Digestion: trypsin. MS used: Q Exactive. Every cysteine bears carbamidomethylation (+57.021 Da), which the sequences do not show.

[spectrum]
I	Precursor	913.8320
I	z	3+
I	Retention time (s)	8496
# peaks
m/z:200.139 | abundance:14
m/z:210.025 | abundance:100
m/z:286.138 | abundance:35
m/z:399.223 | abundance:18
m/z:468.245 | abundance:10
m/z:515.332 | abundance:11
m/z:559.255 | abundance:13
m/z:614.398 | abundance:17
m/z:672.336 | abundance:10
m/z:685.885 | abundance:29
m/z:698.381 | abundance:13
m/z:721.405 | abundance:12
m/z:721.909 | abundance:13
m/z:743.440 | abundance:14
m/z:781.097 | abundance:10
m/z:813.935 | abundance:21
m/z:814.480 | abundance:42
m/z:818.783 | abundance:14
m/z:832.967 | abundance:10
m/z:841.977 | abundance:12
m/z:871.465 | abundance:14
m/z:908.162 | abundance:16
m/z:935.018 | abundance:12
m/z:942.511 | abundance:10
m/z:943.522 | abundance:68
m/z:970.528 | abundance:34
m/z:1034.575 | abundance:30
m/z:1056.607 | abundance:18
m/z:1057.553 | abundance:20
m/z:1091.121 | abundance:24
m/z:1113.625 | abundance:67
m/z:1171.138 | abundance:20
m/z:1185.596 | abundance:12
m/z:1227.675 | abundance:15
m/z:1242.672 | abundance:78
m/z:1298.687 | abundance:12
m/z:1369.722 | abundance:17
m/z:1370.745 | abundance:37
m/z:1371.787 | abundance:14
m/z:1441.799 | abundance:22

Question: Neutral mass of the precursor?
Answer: The calculation (m/z − 1.00728) × 3 returns 2738.474 Da.

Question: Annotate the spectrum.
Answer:
y11	1242.672
y8	943.522
y10	1113.625
y7	814.480
y12	1370.745
b3	286.138
y18²⁺	970.528
y19²⁺	1034.575
y12²⁺	685.885
y20²⁺	1091.121
y13	1441.799
b15²⁺	813.935
y21²⁺	1171.138
b10	1057.553
y9	1056.607
b4	399.223
b13	1369.722
y5	614.398
precursor-NH3³⁺	908.162
y22²⁺	1227.675
b8	871.465
y6	743.440
int KA	200.139
y22³⁺	818.783
b5	559.255
y13²⁺+i	721.909
b11	1185.596
y15²⁺	841.977
y17²⁺	935.018
b12	1298.687
y13²⁺	721.405
y4	515.332
y15-H2O²⁺	832.967
b9	942.511
b6	672.336

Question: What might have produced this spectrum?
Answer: GVELCLKAADQLAKEGIEAEVINLR
Estimated probability: 0.99